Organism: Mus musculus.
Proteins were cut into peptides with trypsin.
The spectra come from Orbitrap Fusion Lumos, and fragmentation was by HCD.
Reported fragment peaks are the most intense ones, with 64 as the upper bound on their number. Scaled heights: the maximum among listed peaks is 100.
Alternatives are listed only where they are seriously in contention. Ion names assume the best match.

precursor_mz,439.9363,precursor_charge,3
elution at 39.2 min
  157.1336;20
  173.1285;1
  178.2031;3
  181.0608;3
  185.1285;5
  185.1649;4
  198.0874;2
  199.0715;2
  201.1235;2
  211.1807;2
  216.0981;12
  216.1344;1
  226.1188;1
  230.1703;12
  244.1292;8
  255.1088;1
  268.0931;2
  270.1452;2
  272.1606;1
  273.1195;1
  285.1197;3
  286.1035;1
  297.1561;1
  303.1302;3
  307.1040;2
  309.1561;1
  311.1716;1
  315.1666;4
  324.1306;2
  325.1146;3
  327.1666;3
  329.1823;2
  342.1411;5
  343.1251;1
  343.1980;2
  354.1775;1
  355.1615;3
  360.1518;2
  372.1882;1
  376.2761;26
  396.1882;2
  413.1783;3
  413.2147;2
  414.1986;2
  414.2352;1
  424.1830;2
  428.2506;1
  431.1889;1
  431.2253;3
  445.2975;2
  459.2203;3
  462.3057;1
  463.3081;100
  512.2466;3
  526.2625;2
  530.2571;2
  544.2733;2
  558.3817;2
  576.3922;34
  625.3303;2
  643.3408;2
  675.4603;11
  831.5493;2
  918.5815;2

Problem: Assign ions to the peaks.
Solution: 376.2761 y1 +K(+229.16), 463.3081 y2 +S, 576.3922 y3 +I, 675.4603 y4 +V, 831.5493 y6 +GV, 918.5815 y7 +S, 185.1285 b2 +AI, 272.1606 b3 +S, 544.2733 b6 +QSG, 643.3408 b7 +V, 445.2975 y2-H2O, 558.3817 y3-H2O, 526.2625 b6-H2O, 625.3303 b7-H2O, 157.1336 a2, 173.1285 int. IS-CO, 198.0874 int. SQ-H2O, 201.1235 int. IS, 216.0981 int. SQ, 226.1188 int. SGV-H2O, 244.1292 int. SGV, 255.1088 int. QSG-H2O, 273.1195 int. QSG, 285.1197 int. SQS-H2O, 303.1302 int. SQS, 311.1716 int. ISQ-H2O, 329.1823 int. ISQ, 343.1980 int. SGVV, 360.1518 int. SQSG, 372.1882 int. QSGV, 230.1703 whole tag

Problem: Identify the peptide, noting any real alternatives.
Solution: AISQSGVVISK(+229.16)
Confidence: 0.99